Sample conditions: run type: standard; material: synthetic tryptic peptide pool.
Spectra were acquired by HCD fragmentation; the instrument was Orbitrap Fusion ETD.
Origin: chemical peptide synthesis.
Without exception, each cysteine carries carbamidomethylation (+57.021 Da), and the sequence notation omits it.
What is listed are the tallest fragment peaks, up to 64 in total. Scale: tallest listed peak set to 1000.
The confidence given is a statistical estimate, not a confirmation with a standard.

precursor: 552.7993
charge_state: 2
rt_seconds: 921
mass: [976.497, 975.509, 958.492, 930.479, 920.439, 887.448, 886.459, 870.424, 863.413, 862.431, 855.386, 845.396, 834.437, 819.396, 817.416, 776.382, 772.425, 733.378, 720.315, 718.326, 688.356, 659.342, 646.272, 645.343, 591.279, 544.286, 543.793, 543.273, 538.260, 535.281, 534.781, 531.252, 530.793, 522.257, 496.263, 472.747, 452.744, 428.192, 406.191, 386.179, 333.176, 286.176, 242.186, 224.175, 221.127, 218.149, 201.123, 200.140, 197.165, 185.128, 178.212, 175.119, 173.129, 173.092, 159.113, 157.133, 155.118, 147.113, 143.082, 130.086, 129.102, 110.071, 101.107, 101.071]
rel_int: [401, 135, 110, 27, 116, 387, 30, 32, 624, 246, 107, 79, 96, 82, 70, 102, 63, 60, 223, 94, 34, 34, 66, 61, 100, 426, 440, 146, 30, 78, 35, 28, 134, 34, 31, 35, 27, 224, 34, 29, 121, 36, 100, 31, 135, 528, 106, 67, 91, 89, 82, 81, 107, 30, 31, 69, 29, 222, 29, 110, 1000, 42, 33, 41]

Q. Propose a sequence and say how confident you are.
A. KLSSENLN(deam)AK (confident)

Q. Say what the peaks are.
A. 129.102 -> y1-H2O, 863.413 -> y8, 218.149 -> y2, 543.793 -> parent-H2O++, 544.286 -> parent-NH3++, 976.497 -> y9, 887.448 -> b8, 147.113 -> y1, 543.273 -> y5-NH3, 333.176 -> y3, 958.492 -> b9, 130.086 -> y1-NH3, 201.123 -> y2-NH3, 776.382 -> y7, 242.186 -> b2, 845.396 -> y8-H2O, 200.140 -> y2-H2O, 772.425 -> b7, 659.342 -> b6, 101.107 -> a1, 870.424 -> b8-NH3, 224.175 -> b2-H2O, 930.479 -> a9

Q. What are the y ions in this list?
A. y1, y2, y3, y7, y8 and y9.